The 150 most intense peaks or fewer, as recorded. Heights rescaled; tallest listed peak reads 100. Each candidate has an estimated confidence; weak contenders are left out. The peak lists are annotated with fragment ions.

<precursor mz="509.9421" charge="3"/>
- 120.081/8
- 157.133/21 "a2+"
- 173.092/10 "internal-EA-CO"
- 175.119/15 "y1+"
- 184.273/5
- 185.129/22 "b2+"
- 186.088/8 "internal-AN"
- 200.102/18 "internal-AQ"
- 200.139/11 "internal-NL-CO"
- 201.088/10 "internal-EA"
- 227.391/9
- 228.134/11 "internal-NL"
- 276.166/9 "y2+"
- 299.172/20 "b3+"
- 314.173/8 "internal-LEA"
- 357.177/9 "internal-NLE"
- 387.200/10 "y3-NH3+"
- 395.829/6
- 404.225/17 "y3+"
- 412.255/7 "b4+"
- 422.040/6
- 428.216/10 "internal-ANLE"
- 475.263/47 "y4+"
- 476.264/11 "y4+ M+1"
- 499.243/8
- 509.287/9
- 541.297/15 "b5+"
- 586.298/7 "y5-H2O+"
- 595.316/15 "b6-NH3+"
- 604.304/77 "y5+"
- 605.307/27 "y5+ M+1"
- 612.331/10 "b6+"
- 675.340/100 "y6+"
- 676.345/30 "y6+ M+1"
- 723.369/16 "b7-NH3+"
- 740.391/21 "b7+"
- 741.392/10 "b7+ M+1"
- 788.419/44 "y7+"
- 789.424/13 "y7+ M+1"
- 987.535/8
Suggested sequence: IANLEAQLAEAQTR (prob. 99%)
Modifications: none
Chemical formula: C64H110N20O23
Theoretical neutral mass: 1526.8053 Da
Precursor error: -0.5 ppm
Explained intensity: 92%
Cleavages seen: 12 of 13
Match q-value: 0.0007
Species: Escherichia coli
Neutral mass: 1526.804 Da
Order taken from the database: I1-A2

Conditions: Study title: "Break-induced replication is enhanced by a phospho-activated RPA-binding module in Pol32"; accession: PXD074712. The study's record names Escherichia coli and Saccharomyces cerevisiae. Conditions of this sample: material: recombinant Trx-Pol32 RBM (aa 248-264) fusion protein expressed in E. coli; treatment: in vitro kinase reaction with TAP-tagged Rim11. Protein digestion was performed with trypsin. Mass spectrometer Orbitrap Exploris 480, fragmentation HCD.